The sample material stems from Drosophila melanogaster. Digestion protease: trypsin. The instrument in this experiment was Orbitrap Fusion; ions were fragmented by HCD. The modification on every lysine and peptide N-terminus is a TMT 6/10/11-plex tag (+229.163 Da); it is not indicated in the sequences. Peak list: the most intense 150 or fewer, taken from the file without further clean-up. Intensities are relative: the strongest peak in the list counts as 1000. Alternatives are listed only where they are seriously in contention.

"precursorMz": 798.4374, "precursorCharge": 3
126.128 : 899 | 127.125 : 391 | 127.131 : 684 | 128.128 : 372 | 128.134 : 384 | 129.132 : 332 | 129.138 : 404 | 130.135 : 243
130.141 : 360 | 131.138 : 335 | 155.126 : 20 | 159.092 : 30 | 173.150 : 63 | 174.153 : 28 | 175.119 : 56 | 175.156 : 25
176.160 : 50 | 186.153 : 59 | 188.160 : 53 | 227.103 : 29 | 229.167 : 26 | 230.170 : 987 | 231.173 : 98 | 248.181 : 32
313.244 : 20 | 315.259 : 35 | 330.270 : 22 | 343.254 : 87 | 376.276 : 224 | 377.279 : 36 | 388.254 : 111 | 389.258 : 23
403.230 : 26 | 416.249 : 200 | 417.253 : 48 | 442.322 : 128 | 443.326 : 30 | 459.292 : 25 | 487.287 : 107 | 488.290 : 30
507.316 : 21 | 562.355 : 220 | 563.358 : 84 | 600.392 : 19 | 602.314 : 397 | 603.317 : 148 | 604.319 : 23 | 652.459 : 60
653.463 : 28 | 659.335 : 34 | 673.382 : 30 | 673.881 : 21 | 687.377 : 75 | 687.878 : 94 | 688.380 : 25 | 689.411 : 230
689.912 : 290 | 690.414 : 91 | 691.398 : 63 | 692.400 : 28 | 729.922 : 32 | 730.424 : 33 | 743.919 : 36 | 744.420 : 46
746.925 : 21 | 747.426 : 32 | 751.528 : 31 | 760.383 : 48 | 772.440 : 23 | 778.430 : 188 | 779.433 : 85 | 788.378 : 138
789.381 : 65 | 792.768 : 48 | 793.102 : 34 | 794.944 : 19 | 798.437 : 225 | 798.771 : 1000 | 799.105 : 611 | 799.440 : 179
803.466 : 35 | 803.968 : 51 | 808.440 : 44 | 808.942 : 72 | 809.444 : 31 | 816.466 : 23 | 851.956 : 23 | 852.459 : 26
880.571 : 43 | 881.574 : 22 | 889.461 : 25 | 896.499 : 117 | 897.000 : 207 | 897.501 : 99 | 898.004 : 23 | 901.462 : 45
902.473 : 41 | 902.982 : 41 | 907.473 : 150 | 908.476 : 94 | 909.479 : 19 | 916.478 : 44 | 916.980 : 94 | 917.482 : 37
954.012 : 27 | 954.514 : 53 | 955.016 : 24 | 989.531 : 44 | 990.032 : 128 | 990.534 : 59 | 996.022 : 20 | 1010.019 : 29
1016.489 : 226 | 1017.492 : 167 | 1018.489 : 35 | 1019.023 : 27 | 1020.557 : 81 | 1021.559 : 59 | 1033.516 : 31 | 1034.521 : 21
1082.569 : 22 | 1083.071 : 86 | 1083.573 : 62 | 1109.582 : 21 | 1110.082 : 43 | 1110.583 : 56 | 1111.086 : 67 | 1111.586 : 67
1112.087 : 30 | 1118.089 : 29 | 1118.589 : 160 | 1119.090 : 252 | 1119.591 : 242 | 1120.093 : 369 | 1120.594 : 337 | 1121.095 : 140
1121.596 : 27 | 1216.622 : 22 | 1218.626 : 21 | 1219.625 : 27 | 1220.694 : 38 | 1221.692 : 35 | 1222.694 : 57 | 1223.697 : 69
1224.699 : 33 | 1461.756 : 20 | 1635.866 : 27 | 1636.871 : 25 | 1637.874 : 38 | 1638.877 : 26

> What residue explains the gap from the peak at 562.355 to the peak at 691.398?
The interval measures 129.043 and matches glutamate (E), residue mass 129.043.

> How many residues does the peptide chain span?
Its length is 14 residues.

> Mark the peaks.
376.276 y1 +K, 562.355 y2 +W, 691.398 y3 +E, 778.430 y4 +S, 907.473 y5 +E, 1020.557 y6 +I, 689.411 y7²⁺ +K, 746.925 y8²⁺ +D, 803.466 y9²⁺ +I, 896.499 y11²⁺ +GE, 954.012 y12²⁺ +D, 989.531 y13²⁺ +A, 416.249 b1 +W, 487.287 b2 +A, 602.314 b3 +D, 659.335 b4 +G, 788.378 b5 +E, 901.462 b6 +I, 1016.489 b7 +D, 687.377 b8²⁺ +K, 743.919 b9²⁺ +I, 808.440 b10²⁺ +E, 851.956 b11²⁺ +S, 916.478 b12²⁺ +E, 673.382 y3-H2O, 889.461 y5-H2O, 388.254 a1, 459.292 a2, 760.383 a5, 792.768 precursor-NH3³⁺, 798.437 precursor³⁺, 600.392 int KIE, 159.092 imm(W), 230.170 whole tag, 126.128 reporter, 127.125 reporter, 127.131 reporter, 128.128 reporter, 128.134 reporter, 129.132 reporter, 129.138 reporter, 130.135 reporter, 130.141 reporter, 131.138 reporter, 231.173 whole tag+i, 377.279 y1+i, 389.258 a1+i, 417.253 b1+i, 488.290 b2+i, 563.358 y2+i, 603.317 b3+i, 604.319 b3+2i, 687.878 b8²⁺+i, 688.380 b8²⁺+2i, 689.912 y7²⁺+i, 690.414 y7²⁺+2i, 692.400 y3+i, 744.420 b9²⁺+i, 747.426 y8²⁺+i, 779.433 y4+i, 789.381 b5+i, 793.102 precursor-NH3³⁺+i, 803.968 y9²⁺+i, 808.942 b10²⁺+i, 809.444 b10²⁺+2i, 852.459 b11²⁺+i, 897.000 y11²⁺+i, 897.501 y11²⁺+2i, 898.004 y11²⁺+3i, 902.473 b6+i, 908.476 y5+i, 909.479 y5+2i, 916.980 b12²⁺+i, 917.482 b12²⁺+2i, 954.514 y12²⁺+i, 955.016 y12²⁺+2i, 1017.492 b7+i, 1018.489 b7+2i, 1021.559 y6+i

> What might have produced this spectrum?
* WADGEIDKIESEWK, probability 0.99

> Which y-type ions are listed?
y1, y2, y3, y4, y5, y6, y7, y8, y9, y11, y12 and y13.